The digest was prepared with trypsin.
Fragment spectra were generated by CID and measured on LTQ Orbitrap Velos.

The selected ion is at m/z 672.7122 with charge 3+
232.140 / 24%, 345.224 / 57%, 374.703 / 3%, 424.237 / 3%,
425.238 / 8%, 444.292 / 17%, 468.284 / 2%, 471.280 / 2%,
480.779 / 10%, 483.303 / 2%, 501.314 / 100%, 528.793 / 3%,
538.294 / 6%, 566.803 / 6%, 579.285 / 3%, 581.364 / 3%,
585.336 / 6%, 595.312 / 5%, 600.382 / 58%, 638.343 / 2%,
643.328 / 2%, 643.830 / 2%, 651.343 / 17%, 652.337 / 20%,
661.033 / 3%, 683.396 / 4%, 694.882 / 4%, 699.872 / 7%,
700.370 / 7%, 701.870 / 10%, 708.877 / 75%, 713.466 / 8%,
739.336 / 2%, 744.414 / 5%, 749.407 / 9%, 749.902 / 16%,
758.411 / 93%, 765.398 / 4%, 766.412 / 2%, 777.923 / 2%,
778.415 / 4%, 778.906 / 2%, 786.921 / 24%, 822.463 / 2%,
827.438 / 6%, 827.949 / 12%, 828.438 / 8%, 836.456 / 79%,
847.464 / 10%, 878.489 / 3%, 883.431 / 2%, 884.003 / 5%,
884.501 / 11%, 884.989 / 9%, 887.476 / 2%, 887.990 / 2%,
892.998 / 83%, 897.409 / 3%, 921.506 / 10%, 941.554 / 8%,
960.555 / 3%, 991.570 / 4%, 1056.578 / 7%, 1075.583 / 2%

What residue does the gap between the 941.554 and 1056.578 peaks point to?
The gap equals 115.024 and corresponds to aspartate (D), which has a residue mass of 115.027.

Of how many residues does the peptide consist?
Residues: 20.

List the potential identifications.
THADLLPVLDGGNLVGVIGR (prob. 99%)

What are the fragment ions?
y5 501.314, b15^2 758.411, b18^2 892.998, b17^2 836.456, b14^2 708.877, y6 600.382, y3 345.224, b16^2 786.921, y2 232.140, b13^2 652.337, y4 444.292, b6 651.343, b15-NH3^2 749.902, b17-NH3^2 827.949, b9^2 480.779, b19^2 921.506, b8 847.464, b15-H2O^2 749.407, int. PVLD 425.238, y10 941.554, y7 713.466, b14-NH3^2 700.370, b14-H2O^2 699.872, y11 1056.578, y12^2 585.336, b10^2 538.294, b11^2 566.803, b12^2 595.312, y14^2 683.396, b16-NH3^2 778.415, b9 960.555, y11^2 528.793, b8^2 424.237, b7^2 374.703, b13-H2O^2 iso1 643.830, b13-H2O^2 643.328, y10^2 471.280, b10 1075.583, b16-H2O^2 777.923

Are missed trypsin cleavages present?
No site was missed.